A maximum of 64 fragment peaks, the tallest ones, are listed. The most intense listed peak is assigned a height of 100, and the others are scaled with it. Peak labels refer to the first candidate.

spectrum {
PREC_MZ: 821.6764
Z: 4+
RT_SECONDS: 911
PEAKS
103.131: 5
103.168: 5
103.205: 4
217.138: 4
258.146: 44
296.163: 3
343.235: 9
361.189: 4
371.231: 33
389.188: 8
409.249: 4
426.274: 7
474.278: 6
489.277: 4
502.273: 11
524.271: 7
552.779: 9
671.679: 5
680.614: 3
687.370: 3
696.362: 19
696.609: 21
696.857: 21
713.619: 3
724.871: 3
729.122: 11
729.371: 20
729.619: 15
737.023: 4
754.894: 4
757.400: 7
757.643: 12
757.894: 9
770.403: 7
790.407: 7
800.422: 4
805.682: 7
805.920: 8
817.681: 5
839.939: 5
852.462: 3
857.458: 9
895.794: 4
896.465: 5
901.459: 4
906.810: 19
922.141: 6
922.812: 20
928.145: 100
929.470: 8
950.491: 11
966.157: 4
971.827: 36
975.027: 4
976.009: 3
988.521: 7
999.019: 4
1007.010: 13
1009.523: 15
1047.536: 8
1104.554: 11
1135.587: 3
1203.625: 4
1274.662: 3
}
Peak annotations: 361.189 y3 | 489.277 y4 | 950.491 y8 | 1047.536 y9 | 524.271 y9^2 | 1104.554 y10 | 552.779 y10^2 | 1203.625 y11 | 1274.662 y12 | 687.370 y13^2 | 1007.010 y19^2 | 671.679 y19^3 | 1135.587 y21^2 | 757.400 y21^3 | 857.458 y24^3 | 895.794 y25^3 | 928.145 y26^3 | 971.827 y27^3 | 1009.523 y28^3 | 258.146 b3 | 371.231 b4 | 502.273 b5 | 343.235 a4 | 474.278 a5 | 805.682 prec-CH4SO^4
Proposed sequence: SGIIMPDTAKEKPQEGEVVAVGPGKM(+15.99)EKGER
Posterior probability: 0.99
Calculated monoisotopic mass: 3282.6588 Da
Precursor mass error: +5.4 ppm
Bonds covered: 15 of 30
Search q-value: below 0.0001
Protein match: Co-chaperonin GroES (groES, A0A8S0XB40)
Residues: 23-53
Measured neutral mass: 3282.676 Da
Residues the ladder does not order: S1-I3, T8-K10, E11-K12, P13-V18, G24-E27, G29-R31

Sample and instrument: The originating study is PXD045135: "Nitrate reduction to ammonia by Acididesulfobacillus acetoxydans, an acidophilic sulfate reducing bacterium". Sample: Acididesulfobacillus acetoxydans. Sample conditions: strain: DSM 29876; material: cells; medium: anoxic basal medium with glycerol and yeast extract; time: mid-exponential phase; treatment: sulfate as electron acceptor (20 mM sulfate). Digestion of the proteins employed trypsin. Instrument = Orbitrap Exploris 480; fragmentation = HCD.